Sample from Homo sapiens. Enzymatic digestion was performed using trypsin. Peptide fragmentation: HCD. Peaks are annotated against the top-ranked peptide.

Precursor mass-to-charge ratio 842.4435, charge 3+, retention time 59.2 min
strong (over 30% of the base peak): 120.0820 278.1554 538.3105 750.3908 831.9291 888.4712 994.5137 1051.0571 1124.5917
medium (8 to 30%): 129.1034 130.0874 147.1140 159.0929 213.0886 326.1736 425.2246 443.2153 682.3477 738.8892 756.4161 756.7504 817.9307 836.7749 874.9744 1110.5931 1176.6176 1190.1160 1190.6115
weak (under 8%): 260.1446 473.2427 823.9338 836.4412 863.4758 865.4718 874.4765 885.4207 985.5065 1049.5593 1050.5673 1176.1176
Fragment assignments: 994.5137 b16²⁺, 888.4712 b14²⁺, 278.1554 y2, 831.9291 b13²⁺, 538.3105 y4, 750.3908 y6, 120.0820 Imm-F, 1051.0571 b17²⁺, 1124.5917 b18²⁺, 443.2153 b7²⁺, 147.1140 y1, 738.8892 b12²⁺, 1190.6115 b19²⁺ iso1, 129.1034 y1-H2O, 425.2246 y3, 756.7504 y18³⁺ iso1, 213.0886 internal PD, 836.7749 precursor-NH3³⁺, 130.0874 y1-NH3, 326.1736 internal IPD, 1190.1160 b19²⁺, 159.0929 Imm-W, 682.3477 b11²⁺, 756.4161 y18³⁺, 863.4758 y7, 836.4412 precursor-H2O³⁺, 1050.5673 y8 iso1, 985.5065 b16-H2O²⁺, 1049.5593 y8, 260.1446 y2-H2O, 473.2427 internal PDLF, 885.4207 b7
Putative peptide: EEQRARDLFFALWIPDLFMK (confidence 90%)
Modifications: none
Calculated mass: 2524.2937 Da
Error: +5.9 ppm
Share of listed intensity explained: 92%
Bond coverage: 10 of 19
Protein match: Ribonucleoside-diphosphate reductase large subunit (RRM1, P23921)
Organism: Homo sapiens
Residues the ladder does not order: Q3-D7, L8-A11, P15-D16